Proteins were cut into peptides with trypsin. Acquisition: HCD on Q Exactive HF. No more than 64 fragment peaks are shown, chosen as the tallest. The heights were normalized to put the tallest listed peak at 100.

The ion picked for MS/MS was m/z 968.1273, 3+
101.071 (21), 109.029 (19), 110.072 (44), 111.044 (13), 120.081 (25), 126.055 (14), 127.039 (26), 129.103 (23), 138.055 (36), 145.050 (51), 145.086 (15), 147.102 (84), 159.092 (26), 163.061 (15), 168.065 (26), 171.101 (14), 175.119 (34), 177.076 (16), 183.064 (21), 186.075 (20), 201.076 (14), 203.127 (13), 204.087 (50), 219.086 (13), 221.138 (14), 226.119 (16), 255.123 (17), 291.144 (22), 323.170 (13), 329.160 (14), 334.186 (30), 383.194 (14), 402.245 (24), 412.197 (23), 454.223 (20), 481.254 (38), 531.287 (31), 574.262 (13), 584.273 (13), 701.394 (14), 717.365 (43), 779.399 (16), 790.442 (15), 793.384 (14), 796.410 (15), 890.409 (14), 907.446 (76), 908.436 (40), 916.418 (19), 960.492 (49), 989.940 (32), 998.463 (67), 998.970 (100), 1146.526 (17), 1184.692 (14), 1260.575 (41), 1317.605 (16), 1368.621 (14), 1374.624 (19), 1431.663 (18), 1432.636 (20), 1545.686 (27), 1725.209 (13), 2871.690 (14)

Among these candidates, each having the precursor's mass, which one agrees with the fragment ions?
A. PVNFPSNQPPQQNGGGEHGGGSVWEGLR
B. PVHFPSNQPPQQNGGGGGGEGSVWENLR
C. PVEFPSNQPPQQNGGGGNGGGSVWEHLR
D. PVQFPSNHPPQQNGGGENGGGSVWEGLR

Best fit: B
How many b and y ions match? 2 for A, 17 for B, 1 for C and 11 for D.

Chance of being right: 99%
Explained peaks:
175.119,y1
402.245,y3
531.287,y4
717.365,y5
960.492,y8
1260.575,y12
1317.605,y13
1374.624,y14
1431.663,y15
1545.686,y16
998.463,y20^2
334.186,b3
481.254,b4
779.399,b7
907.446,b8
454.223,b8^2
793.384,b15^2
989.940,y20-NH3^2
890.409,b8-NH3
226.119,internal-QP
323.170,internal-QPP
101.071,imm. Q
110.072,imm. H
120.081,imm. F
159.092,imm. W
998.970,y20^2 isotope